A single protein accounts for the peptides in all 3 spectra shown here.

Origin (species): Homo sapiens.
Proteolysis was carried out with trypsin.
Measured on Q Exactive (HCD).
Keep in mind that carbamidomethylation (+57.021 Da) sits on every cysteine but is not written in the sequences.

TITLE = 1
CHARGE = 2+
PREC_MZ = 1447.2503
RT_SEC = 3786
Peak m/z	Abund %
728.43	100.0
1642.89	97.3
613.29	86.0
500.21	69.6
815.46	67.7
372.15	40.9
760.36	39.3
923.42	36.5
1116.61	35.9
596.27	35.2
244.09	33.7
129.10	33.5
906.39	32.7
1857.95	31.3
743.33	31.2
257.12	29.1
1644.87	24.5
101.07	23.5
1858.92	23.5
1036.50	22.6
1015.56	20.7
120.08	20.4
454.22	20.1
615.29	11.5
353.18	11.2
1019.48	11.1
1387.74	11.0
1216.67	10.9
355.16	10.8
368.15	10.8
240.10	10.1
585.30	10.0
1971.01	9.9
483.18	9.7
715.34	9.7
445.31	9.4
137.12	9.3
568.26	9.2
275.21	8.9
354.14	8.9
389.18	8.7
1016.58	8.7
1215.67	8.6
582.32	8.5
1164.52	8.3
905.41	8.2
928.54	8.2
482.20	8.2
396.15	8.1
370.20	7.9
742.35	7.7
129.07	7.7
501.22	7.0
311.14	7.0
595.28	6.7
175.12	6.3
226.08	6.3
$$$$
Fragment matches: {"275.21": "y2", "445.31": "y4", "728.43": "y7", "815.46": "y8", "928.54": "y9", "1015.56": "y10", "1116.61": "y11", "1215.67": "y12", "1642.89": "y17", "1857.95": "y19", "244.09": "b2", "372.15": "b3", "500.21": "b4", "613.29": "b5", "760.36": "b6", "923.42": "b7", "1036.50": "b8", "129.10": "y1-H2O", "226.08": "b2-H2O", "354.14": "b3-H2O", "482.20": "b4-H2O", "483.18": "b4-NH3", "595.28": "b5-H2O", "596.27": "b5-NH3", "742.35": "b6-H2O", "743.33": "b6-NH3", "905.41": "b7-H2O", "906.39": "b7-NH3", "1019.48": "b8-NH3", "585.30": "a5", "257.12": "int. QQ", "311.14": "int. FY", "355.16": "int. PGEA", "370.20": "int. QQL", "454.22": "int. PGEAV", "582.32": "int. PGEAVK", "101.07": "imm(Q)", "120.08": "imm(F)", "1216.67": "y12 13C"}
Best candidate: NEQQLFYISQPGSSVVTSLSPGEAVKK
Estimated confidence: 99%

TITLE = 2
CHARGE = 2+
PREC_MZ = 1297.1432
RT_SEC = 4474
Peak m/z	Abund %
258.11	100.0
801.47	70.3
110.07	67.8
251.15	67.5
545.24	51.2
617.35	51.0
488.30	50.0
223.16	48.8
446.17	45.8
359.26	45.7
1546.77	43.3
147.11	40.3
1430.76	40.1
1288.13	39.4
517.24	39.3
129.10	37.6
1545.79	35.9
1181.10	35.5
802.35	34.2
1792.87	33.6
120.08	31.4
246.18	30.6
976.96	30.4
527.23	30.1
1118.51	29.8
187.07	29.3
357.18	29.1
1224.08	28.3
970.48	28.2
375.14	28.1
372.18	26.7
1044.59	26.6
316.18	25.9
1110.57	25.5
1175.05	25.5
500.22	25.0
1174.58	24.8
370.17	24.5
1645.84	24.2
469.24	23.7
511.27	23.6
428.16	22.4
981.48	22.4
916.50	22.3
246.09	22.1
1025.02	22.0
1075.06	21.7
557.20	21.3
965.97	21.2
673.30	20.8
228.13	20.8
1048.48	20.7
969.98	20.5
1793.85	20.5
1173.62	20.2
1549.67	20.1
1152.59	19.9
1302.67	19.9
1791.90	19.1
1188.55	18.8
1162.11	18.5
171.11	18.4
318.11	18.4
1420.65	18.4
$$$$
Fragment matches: {"147.11": "y1", "246.18": "y2", "359.26": "y3", "488.30": "y4", "617.35": "y5", "801.47": "y7", "916.50": "y8", "1044.59": "y9", "1173.62": "y10", "1302.67": "y11", "1430.76": "y12", "1545.79": "y13", "1025.02": "y17²⁺", "1174.58": "y20²⁺", "246.09": "b3", "375.14": "b4", "446.17": "b5", "545.24": "b6", "673.30": "b7", "802.35": "b8", "1048.48": "b10", "1420.65": "b13", "1549.67": "b14", "1224.08": "b22²⁺", "129.10": "y1-H2O", "428.16": "b5-H2O", "527.23": "b6-H2O", "517.24": "a6", "1288.13": "prec-H2O²⁺", "171.11": "int. AV", "187.07": "int. GE", "228.13": "int. VQ", "258.11": "int. QE", "318.11": "int. MGE", "357.18": "int. VQE", "372.18": "int. IEE", "120.08": "imm(F)"}
Best candidate: GMGEAVQEFVDKEEKDAIEELVK
Estimated confidence: 99%

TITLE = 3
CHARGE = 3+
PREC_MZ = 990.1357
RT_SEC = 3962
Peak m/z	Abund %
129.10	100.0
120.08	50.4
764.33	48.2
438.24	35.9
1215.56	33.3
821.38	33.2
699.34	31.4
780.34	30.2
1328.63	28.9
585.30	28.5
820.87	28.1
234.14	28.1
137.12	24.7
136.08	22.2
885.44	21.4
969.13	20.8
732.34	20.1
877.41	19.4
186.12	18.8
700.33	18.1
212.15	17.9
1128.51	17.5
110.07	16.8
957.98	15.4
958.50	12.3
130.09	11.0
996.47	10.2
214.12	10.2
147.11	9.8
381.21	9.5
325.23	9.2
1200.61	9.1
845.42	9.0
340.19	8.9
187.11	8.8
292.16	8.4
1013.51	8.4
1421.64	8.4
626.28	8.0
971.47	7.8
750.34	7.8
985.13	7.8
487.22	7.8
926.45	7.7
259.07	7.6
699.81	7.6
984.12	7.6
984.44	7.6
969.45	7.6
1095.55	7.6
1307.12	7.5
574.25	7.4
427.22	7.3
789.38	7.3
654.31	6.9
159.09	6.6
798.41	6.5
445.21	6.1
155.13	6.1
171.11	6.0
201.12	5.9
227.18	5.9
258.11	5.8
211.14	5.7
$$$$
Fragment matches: {"147.11": "y1", "234.14": "y2", "381.21": "y3", "438.24": "y4", "585.30": "y5", "699.34": "y6", "798.41": "y7", "885.44": "y8", "1013.51": "y9", "1128.51": "y10", "1215.56": "y11", "1328.63": "y12", "292.16": "b2", "626.28": "b10²⁺", "699.81": "b11²⁺", "764.33": "b12²⁺", "820.87": "b13²⁺", "877.41": "b14²⁺", "129.10": "y1-H2O", "130.09": "y1-NH3", "996.47": "y9-NH3", "969.45": "b16-H2O²⁺", "984.12": "prec-H2O³⁺", "984.44": "prec-NH3³⁺", "186.12": "int. VN-CO", "187.11": "int. SV", "201.12": "int. LS", "214.12": "int. VN", "120.08": "imm(F)", "136.08": "imm(Y)", "821.38": "b13²⁺ 13C"}
Best candidate: KYCM(ox)GDRPVQFEILSDQSVNFGFSK
Estimated confidence: 99%

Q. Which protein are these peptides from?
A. Double-strand break repair protein MRE11 (MRE11, P49959).

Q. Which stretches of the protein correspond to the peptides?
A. KYCMGDRPVQFEILSDQSVNFGFSK (81-105), NEQQLFYISQPGSSVVTSLSPGEAVKK (256-282), GMGEAVQEFVDKEEKDAIEELVK (453-475).

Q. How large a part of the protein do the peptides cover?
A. In residues: 75 of 708, or 11%.